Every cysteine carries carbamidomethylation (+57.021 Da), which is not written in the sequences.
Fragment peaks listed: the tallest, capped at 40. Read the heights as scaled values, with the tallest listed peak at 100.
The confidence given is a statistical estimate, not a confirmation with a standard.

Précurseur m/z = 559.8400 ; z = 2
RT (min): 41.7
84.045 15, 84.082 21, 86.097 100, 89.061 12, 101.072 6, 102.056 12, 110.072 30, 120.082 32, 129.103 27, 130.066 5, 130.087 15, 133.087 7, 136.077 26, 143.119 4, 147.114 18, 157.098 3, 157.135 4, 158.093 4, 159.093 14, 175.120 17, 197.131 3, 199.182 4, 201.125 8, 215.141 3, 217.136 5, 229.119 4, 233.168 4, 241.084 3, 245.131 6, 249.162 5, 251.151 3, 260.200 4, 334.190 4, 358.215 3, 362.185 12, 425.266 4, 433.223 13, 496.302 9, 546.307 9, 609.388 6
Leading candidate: [-17.0265]-QLHALLEALK (99%)
Calculated mass: 1117.6495 Da
Mass error: +14.2 ppm
Matched intensity: 60%
Bonds covered: 5 of 9
Protein: Laminin subunit beta-2 (Lamb2, P15800)
Protein positions: 1665-1674
Species: Rattus norvegicus
Observed mass: 1117.665 Da
Order not fixed by the main ion series: Q1-H3, L6-A8
Fragment assignments: {"a1": 84.05, "imm(K-NH3)": 84.08, "imm(L/I)": 86.10, "imm(Q)": 101.07, "imm(E)": 102.06, "imm(H)": 110.07, "y1-H2O": 129.10, "y1-NH3": 130.09, "y1": 147.11, "a2": 197.13, "LH internal": 251.15, "y2": 260.20, "a3": 334.19, "b3": 362.19, "b4": 433.22, "b5": 546.31}

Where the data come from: The study's record names Rattus norvegicus and Cavia porcellus. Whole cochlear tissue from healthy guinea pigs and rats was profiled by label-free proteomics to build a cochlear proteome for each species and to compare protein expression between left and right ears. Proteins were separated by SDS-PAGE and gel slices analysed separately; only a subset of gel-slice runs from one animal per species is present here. Experimental condition: run type: fraction series; material: cochlea (whole tissue); health: healthy; extract: SDS-PAGE in-gel trypsin digest; fraction: gel slice 2. Cleavage enzyme: trypsin. Measured on Q Exactive (HCD).